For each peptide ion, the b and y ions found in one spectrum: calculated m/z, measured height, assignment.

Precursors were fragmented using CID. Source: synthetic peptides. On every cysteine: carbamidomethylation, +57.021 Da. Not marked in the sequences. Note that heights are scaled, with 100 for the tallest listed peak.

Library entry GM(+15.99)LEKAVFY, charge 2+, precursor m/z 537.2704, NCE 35
    [182.081 35] "y1"
    [205.064 6] "b2"
    [318.148 5] "b3"
    [329.150 86] "y2"
    [373.199 2] "b7^2+"
    [428.218 4] "y3"
    [446.733 28] "b8^2+"
    [447.191 10] "b4"
    [499.255 2] "y4"
    [508.760 3] "y8^2+"
    [575.286 3] "b5"
    [627.350 5] "y5"
    [646.323 5] "b6"
    [745.391 100] "b7"
    [756.393 10] "y6"
    [869.477 20] "y7"
    [892.460 94] "b8"

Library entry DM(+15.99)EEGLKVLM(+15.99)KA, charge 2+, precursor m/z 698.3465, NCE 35
    [218.150 7] "y2"
    [263.070 7] "b2"
    [353.220 2] "y6^2+"
    [365.185 8] "y3"
    [392.112 9] "b3"
    [410.181 3] "b7^2+"
    [438.273 4] "y8^2+"
    [459.715 6] "b8^2+"
    [478.269 16] "y4"
    [502.794 12] "y9^2+"
    [516.258 4] "b9^2+"
    [521.155 11] "b4"
    [567.315 22] "y10^2+"
    [577.338 17] "y5"
    [578.176 12] "b5"
    [589.775 20] "b10^2+"
    [640.833 100] "y11^2+"
    [653.823 91] "b11^2+"
    [691.260 5] "b6"
    [705.433 13] "y6"
    [818.517 9] "y7"
    [819.355 13] "b7"
    [875.538 35] "y8"
    [918.424 22] "b8"
    [1004.581 14] "y9"
    [1031.508 16] "b9"
    [1133.623 7] "y10"
    [1178.543 27] "b10"

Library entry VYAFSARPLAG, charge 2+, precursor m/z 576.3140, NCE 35
    [260.160 1] "y3"
    [263.139 23] "b2"
    [334.176 20] "b3"
    [357.213 31] "y4"
    [398.211 2] "b7^2+"
    [445.248 6] "y9^2+"
    [446.737 4] "b8^2+"
    [481.245 23] "b4"
    [503.279 11] "b9^2+"
    [513.314 31] "y5"
    [526.780 18] "y10^2+"
    [538.798 100] "b10^2+"
    [568.277 37] "b5"
    [584.352 18] "y6"
    [639.314 8] "b6"
    [671.383 42] "y7"
    [795.415 54] "b7"
    [818.452 42] "y8"
    [889.489 66] "y9"
    [892.468 1] "b8"
    [1005.552 6] "b9"
    [1052.552 3] "y10"